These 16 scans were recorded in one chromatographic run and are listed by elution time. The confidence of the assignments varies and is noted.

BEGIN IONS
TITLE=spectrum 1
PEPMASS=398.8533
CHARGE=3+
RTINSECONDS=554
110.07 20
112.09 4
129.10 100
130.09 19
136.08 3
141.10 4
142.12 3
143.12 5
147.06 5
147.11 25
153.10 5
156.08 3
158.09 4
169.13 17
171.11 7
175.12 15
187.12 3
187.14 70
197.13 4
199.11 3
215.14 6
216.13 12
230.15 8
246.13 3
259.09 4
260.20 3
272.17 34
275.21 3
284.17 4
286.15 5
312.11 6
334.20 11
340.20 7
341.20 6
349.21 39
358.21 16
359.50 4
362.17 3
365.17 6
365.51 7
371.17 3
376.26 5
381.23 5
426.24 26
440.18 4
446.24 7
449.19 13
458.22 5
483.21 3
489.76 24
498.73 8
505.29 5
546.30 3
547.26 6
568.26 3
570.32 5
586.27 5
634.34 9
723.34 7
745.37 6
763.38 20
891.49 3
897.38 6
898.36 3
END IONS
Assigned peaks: 147.11: y1, 284.17: y2, 458.22: y3, 586.27: y4, 723.34: y5, 362.17: y5^2+, 897.38: y6, 449.19: y6^2+, 498.73: y7^2+, 547.26: y8^2+, 365.17: y8^3+, 199.11: b2, 129.10: y1-H2O, 130.09: y1-NH3, 568.26: y4-H2O, 171.11: a2, 110.07: imm(H), 365.51: y8^3+ isotope
Suggested sequence: TPVC[+71.0371]HQC[+71.0371]HK
Estimated probability: 90%
Taxon: Homo sapiens; Neutral mass: 1193.538 Da

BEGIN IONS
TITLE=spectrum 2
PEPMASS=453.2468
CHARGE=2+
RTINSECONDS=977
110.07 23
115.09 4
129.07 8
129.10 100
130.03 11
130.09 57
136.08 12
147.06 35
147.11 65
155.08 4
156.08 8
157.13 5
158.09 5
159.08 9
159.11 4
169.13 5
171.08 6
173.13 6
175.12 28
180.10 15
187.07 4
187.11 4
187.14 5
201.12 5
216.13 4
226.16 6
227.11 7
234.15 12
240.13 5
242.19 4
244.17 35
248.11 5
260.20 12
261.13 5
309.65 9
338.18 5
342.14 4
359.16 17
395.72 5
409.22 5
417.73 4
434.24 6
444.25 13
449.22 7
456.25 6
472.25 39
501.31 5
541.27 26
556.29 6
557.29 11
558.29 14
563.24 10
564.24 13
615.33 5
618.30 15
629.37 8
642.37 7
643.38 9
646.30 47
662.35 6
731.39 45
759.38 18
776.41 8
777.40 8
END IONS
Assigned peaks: 147.11: y1, 260.20: y2, 434.24: y3, 662.35: y5, 359.16: b3, 472.25: b4, 646.30: b5, 759.38: b6, 129.10: y1-H2O, 130.09: y1-NH3, 242.19: y2-H2O, 227.11: b2-NH3, 342.14: b3-NH3, 444.25: a4, 618.30: a5, 731.39: a6
Suggested sequence: SRDIC[+71.0371]LK
Estimated probability: 90%
Taxon: Homo sapiens; Neutral mass: 904.479 Da

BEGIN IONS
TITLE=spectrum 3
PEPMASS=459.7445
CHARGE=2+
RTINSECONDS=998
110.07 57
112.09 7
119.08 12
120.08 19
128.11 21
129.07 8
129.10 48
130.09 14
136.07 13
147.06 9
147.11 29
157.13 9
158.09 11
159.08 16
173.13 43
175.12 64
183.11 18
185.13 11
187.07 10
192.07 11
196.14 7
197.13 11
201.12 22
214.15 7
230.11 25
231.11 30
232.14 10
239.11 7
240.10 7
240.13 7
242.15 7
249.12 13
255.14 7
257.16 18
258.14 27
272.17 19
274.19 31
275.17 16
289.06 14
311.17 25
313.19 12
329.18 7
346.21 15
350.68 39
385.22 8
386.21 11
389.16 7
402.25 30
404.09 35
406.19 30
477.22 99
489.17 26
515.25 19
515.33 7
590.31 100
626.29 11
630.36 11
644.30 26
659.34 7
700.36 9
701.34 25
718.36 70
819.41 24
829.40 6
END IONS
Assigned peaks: 175.12: y1, 232.14: y2, 406.19: y3, 477.22: y4, 239.11: y4^2+, 590.31: y5, 718.36: y6, 819.41: y7, 201.12: b2, 329.18: b3, 158.09: y1-NH3, 389.16: y3-NH3, 701.34: y6-NH3, 183.11: b2-H2O, 311.17: b3-H2O, 173.13: a2, 157.13: internal IA-CO, 185.13: internal IA, 214.15: internal QI-CO, 230.11: internal TQ, 242.15: internal QI, 313.19: internal QIA, 112.09: imm(R-NH3)
Suggested sequence: VTQIAC[+71.0371]GR
Estimated probability: 90%
Neutral mass: 917.474 Da

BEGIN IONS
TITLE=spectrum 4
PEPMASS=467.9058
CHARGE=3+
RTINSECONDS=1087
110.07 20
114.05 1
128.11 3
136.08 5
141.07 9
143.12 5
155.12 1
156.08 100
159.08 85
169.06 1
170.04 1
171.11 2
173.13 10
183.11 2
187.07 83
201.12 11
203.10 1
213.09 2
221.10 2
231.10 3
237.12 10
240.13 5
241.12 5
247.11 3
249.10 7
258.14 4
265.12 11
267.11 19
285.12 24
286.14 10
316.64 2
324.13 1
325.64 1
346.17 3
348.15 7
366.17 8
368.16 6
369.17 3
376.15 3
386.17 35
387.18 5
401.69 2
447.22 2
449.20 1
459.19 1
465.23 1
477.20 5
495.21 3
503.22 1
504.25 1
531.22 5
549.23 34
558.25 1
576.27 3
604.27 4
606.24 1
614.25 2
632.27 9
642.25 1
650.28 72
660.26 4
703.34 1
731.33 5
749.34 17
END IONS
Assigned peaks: 187.07: b2, 632.27: b7, 731.33: b8, 169.06: b2-H2O, 614.25: b7-H2O, 159.08: a2, 136.08: imm(Y)
Suggested sequence: EGAGVMSVYLFTK
Estimated probability: 30%
Neutral mass: 1400.696 Da

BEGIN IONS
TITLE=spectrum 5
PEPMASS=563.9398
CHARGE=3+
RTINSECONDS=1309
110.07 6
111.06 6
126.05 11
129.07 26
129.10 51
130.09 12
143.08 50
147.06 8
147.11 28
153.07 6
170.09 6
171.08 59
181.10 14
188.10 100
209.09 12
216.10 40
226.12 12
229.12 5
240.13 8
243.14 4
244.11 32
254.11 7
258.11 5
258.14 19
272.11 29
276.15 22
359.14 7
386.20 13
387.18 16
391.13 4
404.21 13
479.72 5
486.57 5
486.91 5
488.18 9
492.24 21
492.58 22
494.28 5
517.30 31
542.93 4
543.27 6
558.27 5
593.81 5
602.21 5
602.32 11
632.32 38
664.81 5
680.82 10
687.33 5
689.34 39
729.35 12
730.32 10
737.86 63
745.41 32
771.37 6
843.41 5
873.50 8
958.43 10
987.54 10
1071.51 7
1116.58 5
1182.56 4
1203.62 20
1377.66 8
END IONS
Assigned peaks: 147.11: y1, 276.15: y2, 404.21: y3, 517.30: y4, 632.32: y5, 745.41: y6, 873.50: y7, 987.54: y8, 494.28: y8^2+, 1116.58: y9, 1203.62: y10, 1377.66: y11, 689.34: y11^2+, 737.86: y12^2+, 492.24: y12^3+, 216.10: b2, 129.10: y1-H2O, 130.09: y1-NH3, 258.14: y2-H2O, 386.20: y3-H2O, 387.18: y3-NH3, 680.82: y11-NH3^2+, 729.35: y12-NH3^2+, 188.10: a2, 229.12: internal LD, 243.14: internal NK, 244.11: internal PC[+71.0371]-CO, 258.11: internal QE, 272.11: internal PC[+71.0371], 359.14: internal PC[+71.0371]S, 391.13: internal C[+71.0371]SE, 488.18: internal PC[+71.0371]SE, 730.32: internal PC[+71.0371]SENK, 492.58: y12^3+ isotope
Suggested sequence: NTPC[+71.0371]SENKLDIQEK
Estimated probability: 90%
Taxon: Homo sapiens; Neutral mass: 1688.798 Da

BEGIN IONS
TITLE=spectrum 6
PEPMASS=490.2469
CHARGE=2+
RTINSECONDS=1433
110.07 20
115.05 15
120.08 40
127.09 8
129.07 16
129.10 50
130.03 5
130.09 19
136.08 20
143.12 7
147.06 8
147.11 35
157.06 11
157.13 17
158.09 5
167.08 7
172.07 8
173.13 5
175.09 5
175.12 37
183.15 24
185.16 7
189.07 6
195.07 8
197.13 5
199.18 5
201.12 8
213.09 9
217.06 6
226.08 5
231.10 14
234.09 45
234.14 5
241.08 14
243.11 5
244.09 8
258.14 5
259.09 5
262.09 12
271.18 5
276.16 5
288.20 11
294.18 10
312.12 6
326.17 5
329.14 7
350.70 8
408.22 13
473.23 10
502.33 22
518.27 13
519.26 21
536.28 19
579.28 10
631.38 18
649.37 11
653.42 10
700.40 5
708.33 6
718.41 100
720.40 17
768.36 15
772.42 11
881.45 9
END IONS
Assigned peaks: 175.12: y1, 288.20: y2, 502.33: y4, 631.38: y5, 718.41: y6, 262.09: b2, 158.09: y1-NH3, 271.18: y2-NH3, 700.40: y6-H2O, 350.70: y6-H2O^2+, 234.09: a2
Suggested sequence: SC[+71.0371]SETLLR
Estimated probability: 90%
Taxon: Homo sapiens; Neutral mass: 978.479 Da
Looks chimeric with: EEAIQNFK, charge 2, m/z 489.75; its peaks: 147.11: y1, 259.09: b2, 294.18: y2, 408.22: y3, 536.28: y4, 649.37: y5, 720.40: y6

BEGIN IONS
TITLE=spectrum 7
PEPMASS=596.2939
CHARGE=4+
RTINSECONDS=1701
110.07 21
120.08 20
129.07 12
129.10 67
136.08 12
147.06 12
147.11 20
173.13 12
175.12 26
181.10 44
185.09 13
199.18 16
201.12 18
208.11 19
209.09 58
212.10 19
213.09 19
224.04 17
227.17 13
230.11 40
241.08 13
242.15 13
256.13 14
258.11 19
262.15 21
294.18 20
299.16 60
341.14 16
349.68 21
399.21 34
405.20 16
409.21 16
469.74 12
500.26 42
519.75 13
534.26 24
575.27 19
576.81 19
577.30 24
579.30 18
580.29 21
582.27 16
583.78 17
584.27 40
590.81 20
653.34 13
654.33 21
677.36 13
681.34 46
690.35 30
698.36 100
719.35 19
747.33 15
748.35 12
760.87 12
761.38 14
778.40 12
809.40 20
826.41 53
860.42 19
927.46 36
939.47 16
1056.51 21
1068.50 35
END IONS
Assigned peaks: 175.12: y1, 262.15: y2, 399.21: y3, 500.26: y4, 299.16: y5^2+, 698.36: y6, 349.68: y6^2+, 826.41: y7, 927.46: y8, 1056.51: y9, 579.30: y5-H2O, 580.29: y5-NH3, 405.20: y7-NH3^2+, 519.75: y9-H2O^2+, 583.78: y10-H2O^2+, 584.27: y10-NH3^2+, 208.11: b2-H2O, 209.09: b2-NH3, 409.21: b4-NH3, 582.27: b5-H2O, 681.34: b6-H2O, 939.47: b8-NH3, 469.74: b8-H2O^2+, 1068.50: b9-NH3, 534.26: b9-H2O^2+, 590.81: b10-H2O^2+, 719.35: b12-H2O^2+, 173.13: internal IS-CO, 201.12: internal IS, 212.10: internal TQ-H2O, 230.11: internal TQ, 242.15: internal IQ, 258.11: internal QE, 110.07: imm(H)
Suggested sequence: QPISC[+71.0371]VKEEIQETQTPTHSR
Estimated probability: 90%
Taxon: Homo sapiens; Neutral mass: 2381.146 Da

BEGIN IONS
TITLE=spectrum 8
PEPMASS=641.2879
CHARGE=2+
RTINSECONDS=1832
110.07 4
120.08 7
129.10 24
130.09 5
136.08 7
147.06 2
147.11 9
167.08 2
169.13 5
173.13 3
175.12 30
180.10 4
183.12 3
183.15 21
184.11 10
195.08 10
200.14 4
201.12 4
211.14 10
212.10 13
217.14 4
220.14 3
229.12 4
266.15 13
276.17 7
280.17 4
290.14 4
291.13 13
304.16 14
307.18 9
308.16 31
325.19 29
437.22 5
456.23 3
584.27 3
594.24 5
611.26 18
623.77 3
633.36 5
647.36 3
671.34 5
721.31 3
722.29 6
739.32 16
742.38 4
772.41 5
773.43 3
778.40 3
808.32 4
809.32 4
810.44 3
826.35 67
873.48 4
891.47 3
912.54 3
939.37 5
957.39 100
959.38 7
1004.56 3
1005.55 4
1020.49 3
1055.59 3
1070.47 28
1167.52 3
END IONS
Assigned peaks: 175.12: y1, 290.14: y2, 437.22: y3, 611.26: y4, 739.32: y5, 826.35: y6, 957.39: y7, 1070.47: y8, 1167.52: y9, 584.27: y9^2+, 212.10: b2, 325.19: b3, 456.23: b4, 594.24: y4-NH3, 721.31: y5-H2O, 722.29: y5-NH3, 809.32: y6-NH3, 939.37: y7-H2O, 195.08: b2-NH3, 307.18: b3-H2O, 308.16: b3-NH3, 184.11: a2, 183.15: internal PI-CO, 211.14: internal PI, 120.08: imm(F)
Suggested sequence: NPIMSQC[+71.0371]FDR
Estimated probability: 90%
Taxon: Homo sapiens; Neutral mass: 1280.561 Da

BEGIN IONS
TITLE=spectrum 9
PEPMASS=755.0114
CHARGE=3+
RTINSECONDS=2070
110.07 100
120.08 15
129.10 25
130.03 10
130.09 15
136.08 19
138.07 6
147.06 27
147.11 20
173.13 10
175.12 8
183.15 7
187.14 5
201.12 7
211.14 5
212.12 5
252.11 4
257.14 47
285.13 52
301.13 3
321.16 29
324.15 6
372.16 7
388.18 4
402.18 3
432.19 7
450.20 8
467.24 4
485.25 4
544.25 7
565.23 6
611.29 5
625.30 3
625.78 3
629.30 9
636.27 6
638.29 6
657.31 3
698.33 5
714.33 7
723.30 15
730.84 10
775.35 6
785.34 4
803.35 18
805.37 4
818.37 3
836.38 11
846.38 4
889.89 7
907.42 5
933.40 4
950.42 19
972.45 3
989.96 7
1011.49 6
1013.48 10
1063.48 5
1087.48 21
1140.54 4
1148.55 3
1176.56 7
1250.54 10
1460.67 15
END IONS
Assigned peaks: 147.11: y1, 321.16: y2, 450.20: y3, 565.23: y4, 636.27: y5, 723.30: y6, 836.38: y7, 950.42: y8, 1087.48: y9, 544.25: y9^2+, 1250.54: y10, 625.78: y10^2+, 1460.67: y12, 730.84: y12^2+, 846.38: y14^2+, 889.89: y15^2+, 989.96: y17^2+, 1063.48: y18^2+, 285.13: b2, 372.16: b3, 485.25: b4, 629.30: b6, 803.35: b7, 402.18: b7^2+, 1013.48: b9, 1176.56: b10, 657.31: b11^2+, 714.33: b12^2+, 907.42: b16^2+, 129.10: y1-H2O, 130.09: y1-NH3, 432.19: y3-H2O, 818.37: y7-H2O, 933.40: y8-NH3, 467.24: b4-H2O, 611.29: b6-H2O, 785.34: b7-H2O, 805.37: b14-H2O^2+, 257.14: a2, 775.35: a7, 173.13: internal SI-CO, 183.15: internal PL-CO, 201.12: internal SI, 211.14: internal PL, 252.11: internal HN, 301.13: internal YH, 625.30: internal PLYHN, 110.07: imm(H), 120.08: imm(F), 136.08: imm(Y)
Suggested sequence: HFSISGC[+71.0371]PLYHNLSADEC[+71.0371]K
Estimated probability: 90%
Taxon: Homo sapiens; Neutral mass: 2262.012 Da

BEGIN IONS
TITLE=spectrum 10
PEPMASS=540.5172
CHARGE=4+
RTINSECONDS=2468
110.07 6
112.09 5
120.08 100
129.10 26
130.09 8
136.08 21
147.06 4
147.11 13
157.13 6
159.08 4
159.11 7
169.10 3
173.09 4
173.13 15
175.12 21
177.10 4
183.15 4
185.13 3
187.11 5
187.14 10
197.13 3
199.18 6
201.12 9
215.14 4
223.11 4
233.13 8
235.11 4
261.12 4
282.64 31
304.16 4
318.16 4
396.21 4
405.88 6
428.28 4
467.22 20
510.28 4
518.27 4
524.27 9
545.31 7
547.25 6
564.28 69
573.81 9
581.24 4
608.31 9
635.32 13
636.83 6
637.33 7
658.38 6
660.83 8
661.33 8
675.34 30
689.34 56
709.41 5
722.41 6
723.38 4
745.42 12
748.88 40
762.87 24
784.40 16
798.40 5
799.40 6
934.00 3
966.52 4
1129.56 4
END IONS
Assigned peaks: 175.12: y1, 304.16: y2, 467.22: y3, 564.28: y4, 282.64: y4^2+, 635.32: y5, 318.16: y5^2+, 518.27: b4, 524.27: b8^2+, 573.81: b9^2+, 660.83: b10^2+, 689.34: b11^2+, 762.87: b12^2+, 798.40: b13^2+, 547.25: y4-NH3, 1129.56: b9-NH3, 169.10: internal AP, 233.13: internal PY-CO, 261.12: internal PY, 112.09: imm(R-NH3), 120.08: imm(F), 136.08: imm(Y), 661.33: b10^2+ isotope
Suggested sequence: FVRDMIREVC[+71.0371]GFAPYER
Estimated probability: 90%
Taxon: Homo sapiens; Neutral mass: 2158.040 Da

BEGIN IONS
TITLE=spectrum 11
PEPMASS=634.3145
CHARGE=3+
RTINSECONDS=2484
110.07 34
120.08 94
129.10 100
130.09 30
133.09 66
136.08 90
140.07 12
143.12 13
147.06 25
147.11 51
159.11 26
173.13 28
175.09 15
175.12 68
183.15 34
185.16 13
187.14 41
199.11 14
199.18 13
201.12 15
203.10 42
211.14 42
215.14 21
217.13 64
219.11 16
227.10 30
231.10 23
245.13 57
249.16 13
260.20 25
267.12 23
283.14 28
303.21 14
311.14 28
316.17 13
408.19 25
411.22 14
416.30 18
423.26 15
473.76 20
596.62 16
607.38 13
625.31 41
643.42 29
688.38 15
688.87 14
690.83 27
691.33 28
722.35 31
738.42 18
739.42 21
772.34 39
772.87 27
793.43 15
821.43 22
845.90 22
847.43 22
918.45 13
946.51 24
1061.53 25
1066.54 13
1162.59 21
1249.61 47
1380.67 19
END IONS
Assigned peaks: 175.12: y1, 303.21: y2, 416.30: y3, 643.42: y5, 946.51: y7, 473.76: y7^2+, 1061.53: y8, 1162.59: y9, 1249.61: y10, 625.31: y10^2+, 1380.67: y11, 690.83: y11^2+, 845.90: y13^2+, 596.62: y14^3+, 211.14: b2, 183.15: a2, 408.19: internal PFY, 120.08: imm(F), 136.08: imm(Y), 691.33: y11^2+ isotope
Suggested sequence: IPFYMSTDC[+71.0371]ENLLKR
Estimated probability: 90%
Taxon: Homo sapiens; Neutral mass: 1899.922 Da

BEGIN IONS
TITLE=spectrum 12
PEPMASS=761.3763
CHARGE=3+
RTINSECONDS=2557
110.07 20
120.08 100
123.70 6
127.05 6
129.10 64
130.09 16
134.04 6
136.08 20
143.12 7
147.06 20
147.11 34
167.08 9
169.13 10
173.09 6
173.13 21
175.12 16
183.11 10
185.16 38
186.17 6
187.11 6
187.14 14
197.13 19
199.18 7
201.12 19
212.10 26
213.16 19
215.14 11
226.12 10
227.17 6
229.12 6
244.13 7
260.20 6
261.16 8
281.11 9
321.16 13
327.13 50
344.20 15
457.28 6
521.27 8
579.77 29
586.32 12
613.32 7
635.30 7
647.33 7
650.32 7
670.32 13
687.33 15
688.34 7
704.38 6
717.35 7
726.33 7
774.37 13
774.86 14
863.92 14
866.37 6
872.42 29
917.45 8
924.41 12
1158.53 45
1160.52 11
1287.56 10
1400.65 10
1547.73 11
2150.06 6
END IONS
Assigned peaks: 147.11: y1, 321.16: y2, 924.41: y7, 1158.53: y9, 579.77: y9^2+, 1287.56: y10, 1400.65: y11, 1547.73: y12, 774.37: y12^2+, 872.42: y14^2+, 213.16: b2, 129.10: y1-H2O, 130.09: y1-NH3, 863.92: y14-NH3^2+, 521.27: b5-H2O, 185.16: a2, 169.13: internal PV-CO, 187.14: internal TL-CO, 197.13: internal PV, 212.10: internal PN, 215.14: internal TL, 261.16: internal FL, 327.13: internal PND, 344.20: internal PVF, 457.28: internal PVFL, 670.32: internal PNDPVF, 110.07: imm(H), 120.08: imm(F), 186.17: a2 isotope, 774.86: y12^2+ isotope
Suggested sequence: VLPNDPVFLEPHEEMTLC[+71.0371]K
Estimated probability: 90%
Taxon: Homo sapiens; Neutral mass: 2281.107 Da

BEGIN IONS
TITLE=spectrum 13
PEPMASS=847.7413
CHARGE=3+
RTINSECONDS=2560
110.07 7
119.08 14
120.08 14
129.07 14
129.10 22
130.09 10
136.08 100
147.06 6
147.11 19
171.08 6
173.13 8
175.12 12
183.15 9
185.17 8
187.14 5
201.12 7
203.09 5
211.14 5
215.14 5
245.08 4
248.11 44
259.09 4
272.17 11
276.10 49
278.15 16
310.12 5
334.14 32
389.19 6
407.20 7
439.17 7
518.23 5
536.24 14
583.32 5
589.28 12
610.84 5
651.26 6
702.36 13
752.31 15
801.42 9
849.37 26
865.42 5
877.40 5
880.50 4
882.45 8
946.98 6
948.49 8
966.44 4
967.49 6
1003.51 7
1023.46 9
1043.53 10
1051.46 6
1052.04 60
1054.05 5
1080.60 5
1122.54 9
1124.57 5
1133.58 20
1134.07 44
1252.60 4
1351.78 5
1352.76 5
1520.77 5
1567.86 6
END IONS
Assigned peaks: 147.11: y1, 278.15: y2, 407.20: y3, 536.24: y4, 651.26: y5, 752.31: y6, 966.44: y8, 1023.46: y9, 1520.77: y14, 882.45: y16^2+, 946.98: y17^2+, 1052.04: y19^2+, 1133.58: y20^2+, 276.10: b2, 439.17: b3, 1003.51: b18^2+, 129.10: y1-H2O, 130.09: y1-NH3, 389.19: y3-H2O, 518.23: y4-H2O, 1043.53: y19-NH3^2+, 1124.57: y20-H2O^2+, 248.11: a2, 173.13: internal SL-CO, 183.15: internal PL-CO, 187.14: internal TI-CO, 201.12: internal SL, 211.14: internal PL, 215.14: internal TI, 245.08: internal DE, 259.09: internal EE, 583.32: internal PLESR, 136.08: imm(Y)
Suggested sequence: TC[+71.0371]YPLESRPSLSLGTITDEEMK
Estimated probability: 90%
Taxon: Homo sapiens; Neutral mass: 2540.202 Da

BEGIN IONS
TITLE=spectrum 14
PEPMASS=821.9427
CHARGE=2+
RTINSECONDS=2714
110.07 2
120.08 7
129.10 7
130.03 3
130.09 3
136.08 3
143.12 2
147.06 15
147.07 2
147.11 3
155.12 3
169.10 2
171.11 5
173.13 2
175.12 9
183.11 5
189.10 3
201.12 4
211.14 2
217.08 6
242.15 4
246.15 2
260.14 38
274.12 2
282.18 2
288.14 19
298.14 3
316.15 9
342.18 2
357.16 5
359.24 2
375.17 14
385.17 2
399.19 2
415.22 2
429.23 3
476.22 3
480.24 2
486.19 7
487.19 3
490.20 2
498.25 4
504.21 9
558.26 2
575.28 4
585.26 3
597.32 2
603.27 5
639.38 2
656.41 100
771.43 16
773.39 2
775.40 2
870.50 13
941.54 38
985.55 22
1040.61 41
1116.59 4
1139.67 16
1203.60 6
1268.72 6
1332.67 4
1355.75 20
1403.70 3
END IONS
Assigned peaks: 175.12: y1, 246.15: y2, 359.24: y3, 656.41: y6, 771.43: y7, 870.50: y8, 941.54: y9, 1040.61: y10, 1139.67: y11, 1268.72: y12, 1355.75: y13, 288.14: b2, 375.17: b3, 504.21: b4, 603.27: b5, 773.39: b7, 639.38: y6-NH3, 357.16: b3-H2O, 585.26: b5-H2O, 147.06: a1, 260.14: a2, 476.22: a4, 575.28: a5, 143.12: internal VA-CO, 171.11: internal VA, 173.13: internal LS-CO, 183.11: internal LS-H2O, 201.12: internal LS, 217.08: internal SE, 298.14: internal SEV-H2O, 316.15: internal SEV, 399.19: internal VDPS, 415.22: internal SEVV
Suggested sequence: C[+71.0371]LSEVVAVDPSILAR
Estimated probability: 90%
Taxon: Homo sapiens; Neutral mass: 1641.871 Da

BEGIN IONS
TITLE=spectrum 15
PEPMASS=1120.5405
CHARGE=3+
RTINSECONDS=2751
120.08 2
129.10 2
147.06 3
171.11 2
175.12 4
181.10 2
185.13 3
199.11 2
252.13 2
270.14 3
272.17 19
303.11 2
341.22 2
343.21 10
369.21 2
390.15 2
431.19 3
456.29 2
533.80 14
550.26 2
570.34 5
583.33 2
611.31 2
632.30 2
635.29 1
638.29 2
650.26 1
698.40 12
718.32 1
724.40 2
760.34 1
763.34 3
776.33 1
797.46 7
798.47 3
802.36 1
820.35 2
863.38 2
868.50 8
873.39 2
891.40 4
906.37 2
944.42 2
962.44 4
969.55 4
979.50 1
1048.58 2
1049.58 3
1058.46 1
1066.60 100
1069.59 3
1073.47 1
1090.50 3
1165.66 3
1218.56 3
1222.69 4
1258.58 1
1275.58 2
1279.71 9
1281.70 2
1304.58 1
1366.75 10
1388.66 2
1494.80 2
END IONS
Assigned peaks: 175.12: y1, 272.17: y2, 343.21: y3, 456.29: y4, 570.34: y5, 698.40: y6, 797.46: y7, 868.50: y8, 969.55: y9, 1066.60: y10, 533.80: y10^2+, 1165.66: y11, 583.33: y11^2+, 1222.69: y12, 1279.71: y13, 1366.75: y14, 1494.80: y15, 185.13: b2, 431.19: b4, 635.29: b6, 763.34: b8, 891.40: b10, 962.44: b11, 1090.50: b12, 1218.56: b13, 1275.58: b14, 1388.66: b15, 1048.58: y10-H2O, 1049.58: y10-NH3, 802.36: b9-H2O, 873.39: b10-H2O, 944.42: b11-H2O, 1073.47: b12-NH3, 171.11: internal GL, 181.10: internal PT-H2O, 199.11: internal PT, 252.13: internal PTA-H2O, 270.14: internal PTA, 303.11: internal C[+71.0371]Q, 369.21: internal VPTA, 390.15: internal SC[+71.0371]Q, 611.31: internal PTAVQN, 120.08: imm(F)
Suggested sequence: LAMDFGGAGAAQQGLTDSC[+71.0371]QSGGVPTAVQNLAPR
Estimated probability: 90%
Taxon: Homo sapiens; Neutral mass: 3358.600 Da

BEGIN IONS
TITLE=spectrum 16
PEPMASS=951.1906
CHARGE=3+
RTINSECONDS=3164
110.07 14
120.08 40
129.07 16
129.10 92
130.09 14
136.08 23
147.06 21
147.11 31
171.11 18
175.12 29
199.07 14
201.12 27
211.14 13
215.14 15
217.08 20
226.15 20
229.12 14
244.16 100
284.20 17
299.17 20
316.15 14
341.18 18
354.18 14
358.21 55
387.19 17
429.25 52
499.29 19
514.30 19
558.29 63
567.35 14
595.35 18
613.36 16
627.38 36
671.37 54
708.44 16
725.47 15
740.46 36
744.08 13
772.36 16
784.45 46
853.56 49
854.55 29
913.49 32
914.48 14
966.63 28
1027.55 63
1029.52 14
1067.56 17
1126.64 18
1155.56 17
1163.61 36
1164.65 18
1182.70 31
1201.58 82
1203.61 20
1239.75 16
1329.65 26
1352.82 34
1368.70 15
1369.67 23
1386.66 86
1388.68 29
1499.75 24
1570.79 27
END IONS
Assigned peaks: 147.11: y1, 244.16: y2, 358.21: y3, 429.25: y4, 558.29: y5, 671.37: y6, 784.45: y7, 913.49: y8, 1027.55: y9, 1201.58: y10, 1329.65: y11, 1386.66: y12, 1499.75: y13, 1570.79: y14, 514.30: b5, 627.38: b6, 740.46: b7, 853.56: b8, 966.63: b9, 1182.70: b11, 1352.82: b13, 129.10: y1-H2O, 130.09: y1-NH3, 226.15: y2-H2O, 341.18: y3-NH3, 1369.67: y12-NH3, 171.11: internal GL, 199.07: internal SE-H2O, 201.12: internal LS, 217.08: internal SE, 229.12: internal EV, 284.20: internal GLL, 299.17: internal LGQ, 316.15: internal SEV, 387.19: internal SEVA
Suggested sequence: LKNTGLLLLSEVALGQC[+71.0371]NELLEANPK
Estimated probability: 90%
Taxon: Homo sapiens; Neutral mass: 2850.550 Da

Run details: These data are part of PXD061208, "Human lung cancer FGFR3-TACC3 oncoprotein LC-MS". Sample source (organism): Homo sapiens. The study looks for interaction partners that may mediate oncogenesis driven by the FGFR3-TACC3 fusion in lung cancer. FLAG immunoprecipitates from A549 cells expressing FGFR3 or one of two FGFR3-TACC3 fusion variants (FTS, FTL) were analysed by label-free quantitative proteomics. Digestion: trypsin. Instrument = Orbitrap Exploris 480; fragmentation = HCD.